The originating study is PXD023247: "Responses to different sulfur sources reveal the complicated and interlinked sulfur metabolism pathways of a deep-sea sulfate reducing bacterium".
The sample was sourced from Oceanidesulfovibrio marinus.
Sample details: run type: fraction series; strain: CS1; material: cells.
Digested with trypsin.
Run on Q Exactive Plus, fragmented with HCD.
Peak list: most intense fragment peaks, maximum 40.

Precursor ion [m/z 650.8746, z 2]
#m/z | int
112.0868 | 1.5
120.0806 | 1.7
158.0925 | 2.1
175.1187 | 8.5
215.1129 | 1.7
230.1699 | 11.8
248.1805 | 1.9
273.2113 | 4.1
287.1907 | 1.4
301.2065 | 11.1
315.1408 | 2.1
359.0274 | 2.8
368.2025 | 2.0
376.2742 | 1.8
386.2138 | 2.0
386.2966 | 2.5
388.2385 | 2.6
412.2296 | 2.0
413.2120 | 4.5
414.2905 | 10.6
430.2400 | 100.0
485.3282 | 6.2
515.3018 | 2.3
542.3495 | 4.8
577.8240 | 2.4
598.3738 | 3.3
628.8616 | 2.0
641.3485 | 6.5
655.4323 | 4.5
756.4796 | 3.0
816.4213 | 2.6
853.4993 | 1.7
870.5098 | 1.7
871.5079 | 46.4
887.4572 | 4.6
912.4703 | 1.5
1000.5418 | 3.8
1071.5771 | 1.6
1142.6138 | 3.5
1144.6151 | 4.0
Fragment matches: 175.1187: y1 +R; 430.2400: y4 +PTG; 816.4213: y8; 887.4572: y9 +A; 1000.5418: y10 +I; 301.2065: b1 +(+229.16)-A; 414.2905: b2 +I; 485.3282: b3 +A; 542.3495: b4 +G; 655.4323: b5 +L; 756.4796: b6 +T; 871.5079: b7 +D; 158.0925: y1-17; 215.1129: y2-17; 412.2296: y4-18; 413.2120: y4-17; 853.4993: b7-18; 273.2113: a1; 386.2966: a2; 112.0868: imm. R-17; 230.1699: whole tag
Match: (+229.16)-AIAGLTDPTGR [0.99]
Mods: a TMT 6/10/11-plex tag on the N-terminus
Formula: C53[13C]4H98N15[15N]O18
Calculated monoisotopic mass: 1299.7350 Da
Share of listed intensity explained: 83%
Observed mass: 1299.735 Da
Cleavage: one end was not made by the enzyme
Order not fixed by the main ion series: P8-G10